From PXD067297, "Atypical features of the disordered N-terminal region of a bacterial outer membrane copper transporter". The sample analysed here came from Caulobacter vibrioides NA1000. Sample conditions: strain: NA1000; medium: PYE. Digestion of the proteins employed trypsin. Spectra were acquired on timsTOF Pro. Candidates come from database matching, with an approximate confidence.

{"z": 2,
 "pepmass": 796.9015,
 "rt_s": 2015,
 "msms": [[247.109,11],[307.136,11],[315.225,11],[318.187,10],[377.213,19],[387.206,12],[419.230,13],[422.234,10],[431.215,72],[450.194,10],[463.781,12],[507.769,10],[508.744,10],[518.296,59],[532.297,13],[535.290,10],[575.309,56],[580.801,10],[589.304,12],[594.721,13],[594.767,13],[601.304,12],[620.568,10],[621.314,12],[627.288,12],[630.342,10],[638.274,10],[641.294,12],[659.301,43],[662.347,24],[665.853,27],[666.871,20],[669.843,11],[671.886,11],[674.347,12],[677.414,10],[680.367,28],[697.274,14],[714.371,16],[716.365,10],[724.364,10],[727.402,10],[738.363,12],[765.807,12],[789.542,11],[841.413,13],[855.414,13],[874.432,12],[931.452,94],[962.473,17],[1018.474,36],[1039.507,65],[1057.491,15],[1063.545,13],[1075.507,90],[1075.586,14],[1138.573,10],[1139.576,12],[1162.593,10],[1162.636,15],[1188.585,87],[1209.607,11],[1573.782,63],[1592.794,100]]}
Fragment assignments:
- 431.215: y4
- 659.301: y6 +PM
- 874.432: y8 +SK
- 931.452: y9 +G
- 1018.474: y10 +S
- 1075.507: y11 +G
- 1188.585: y12 +L
- 518.296: b5
- 575.309: b6 +G
- 662.347: b7 +S
- 1162.593: b12
- 641.294: y6-18
- 1057.491: y11-18
- 738.363: y15-18^2+
- 387.206: b4-18
- 507.769: b11-17^2+
- 621.314: b13-18^2+
- 714.371: b15-18^2+
- 1592.794: parent
- 419.230: TGFL internal
ID: VTGFLGSGSKPMPVSE
P(correct): 0.90
Other contenders: none close
Modifications: none
Calculated monoisotopic mass: 1591.7916 Da
Mass error: -2.0 ppm
Matched intensity: 54%
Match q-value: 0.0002
Species: Caulobacter vibrioides
Observed mass: 1591.788 Da